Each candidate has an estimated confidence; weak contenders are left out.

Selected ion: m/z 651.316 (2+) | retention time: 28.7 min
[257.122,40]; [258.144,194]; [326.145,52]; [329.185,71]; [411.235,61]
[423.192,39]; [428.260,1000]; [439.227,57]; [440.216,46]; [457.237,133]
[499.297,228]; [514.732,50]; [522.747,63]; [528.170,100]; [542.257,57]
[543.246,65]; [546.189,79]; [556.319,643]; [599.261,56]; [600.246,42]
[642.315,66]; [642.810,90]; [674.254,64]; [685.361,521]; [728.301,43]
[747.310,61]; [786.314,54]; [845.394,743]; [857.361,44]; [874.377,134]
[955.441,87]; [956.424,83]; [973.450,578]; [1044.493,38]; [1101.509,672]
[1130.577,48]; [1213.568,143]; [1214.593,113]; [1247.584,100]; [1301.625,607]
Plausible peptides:
  SLGAQC[+57.0215]EGAPGVR, probability 0.99
Chemical formula: C52H88N18O19S | Theoretical neutral mass: 1300.6194 Da | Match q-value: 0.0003 | Species: Caulobacter vibrioides | Measured neutral mass: 1300.617 Da | Residues the ladder does not order: P10-R13
Explained peaks: 257.122 int(GAQ), 258.144 b3, 329.185 b4, 411.235 y4-NH3, 428.260 y4, 439.227 b5-H2O, 440.216 b5-NH3, 457.237 b5, 499.297 y5, 522.747 y10++, 542.257 y11-H2O++, 556.319 y6, 599.261 b6-H2O, 600.246 b6-NH3, 642.315 parent-H2O++, 685.361 y7, 728.301 b7-H2O, 786.314 b8-NH3, 845.394 y8, 874.377 b9, 955.441 y9-H2O, 956.424 y9-NH3, 973.450 y9, 1044.493 y10, 1101.509 y11, 1214.593 y12, 1301.625 parent

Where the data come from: Sample: Caulobacter vibrioides NA1000. Experimental condition: strain: NA1000; material: whole cells. Digestion protease: trypsin. The peptides were measured on timsTOF Pro.